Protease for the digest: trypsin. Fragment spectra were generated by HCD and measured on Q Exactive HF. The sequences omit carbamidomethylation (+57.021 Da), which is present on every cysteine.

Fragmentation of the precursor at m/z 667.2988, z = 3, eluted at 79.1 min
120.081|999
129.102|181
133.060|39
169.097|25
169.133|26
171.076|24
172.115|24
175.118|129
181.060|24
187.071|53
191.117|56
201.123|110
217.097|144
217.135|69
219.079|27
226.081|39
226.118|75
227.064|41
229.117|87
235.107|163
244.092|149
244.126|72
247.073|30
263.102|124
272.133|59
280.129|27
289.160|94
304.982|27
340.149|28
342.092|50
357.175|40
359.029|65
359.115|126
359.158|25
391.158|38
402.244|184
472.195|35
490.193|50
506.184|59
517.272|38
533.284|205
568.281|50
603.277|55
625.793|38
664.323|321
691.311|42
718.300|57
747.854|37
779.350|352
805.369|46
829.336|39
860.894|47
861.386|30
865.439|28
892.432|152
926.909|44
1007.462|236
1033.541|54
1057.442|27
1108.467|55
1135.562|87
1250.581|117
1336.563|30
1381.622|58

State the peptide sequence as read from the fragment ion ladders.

The precursor has m/z 667.2988 and charge 3+, which gives a neutral mass of 1998.875 Da.

y ions, from the C-terminus, starting at water plus a proton (19.018):
y1 175.118: +156.100 = R
y2 289.160: +114.042 = N
y3 402.244: +113.084 = L/I
y4 533.284: +131.040 = M
y5 664.323: +131.039 = M
y6 779.350: +115.027 = D
y7 892.432: +113.082 = L/I
y8 1007.462: +115.030 = D
y9 1135.562: +128.100 = K
y10 1250.581: +115.019 = D
y11 1381.622: +131.041 = M
MH+ exceeds the last y ion by 618.26, corresponding to a gap of unknown composition

In the b series, reading runs from the N-terminus and begins at a proton (1.007):
b2 263.102: +262.095 = maybe D + F, or M + M; order not shown
b3 391.158: +128.056 = Q
b4 506.184: +115.026 = D
b(n) 1108.467: +602.283 = a gap of unknown composition
b(n) 1336.563: +228.096 = maybe D + L/I, or E + V, or M + P, or N + N; order not shown

Joining the ladders at b 506.184 and y 1381.622: 113.08 = L/I

From these steps alone: <262.095>QDLMDKDLDMMLNR. L stands for leucine or isoleucine, which have the same mass.

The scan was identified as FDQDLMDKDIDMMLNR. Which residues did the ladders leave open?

262.095 Da is FD, whose residues add up to 262.095.
Calculated mass 1998.885 Da; observed 1998.875 Da.

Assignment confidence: 0.99
Interpreted peaks: 120.081 = imm. F, 175.118 = y_1, 201.123 = DL-28 internal, 219.079 = MD-28 internal, 229.117 = DL internal, 235.107 = a_2, 244.092 = DQ internal, 244.126 = DK internal, 247.073 = MD internal, 263.102 = b_2, 272.133 = y_2-17, 289.160 = y_2, 357.175 = QDL internal, 391.158 = b_3, 402.244 = y_3, 490.193 = MDKD internal, 506.184 = b_4, 533.284 = y_4, 568.281 = y_9(2+), 625.793 = y_10(2+), 664.323 = y_5, 691.311 = y_11(2+), 747.854 = y_12(2+), 779.350 = y_6, 805.369 = y_13(2+), 892.432 = y_7, 926.909 = y_15(2+), 1007.462 = y_8, 1108.467 = b_9, 1135.562 = y_9, 1250.581 = y_10, 1336.563 = b_11, 1381.622 = y_11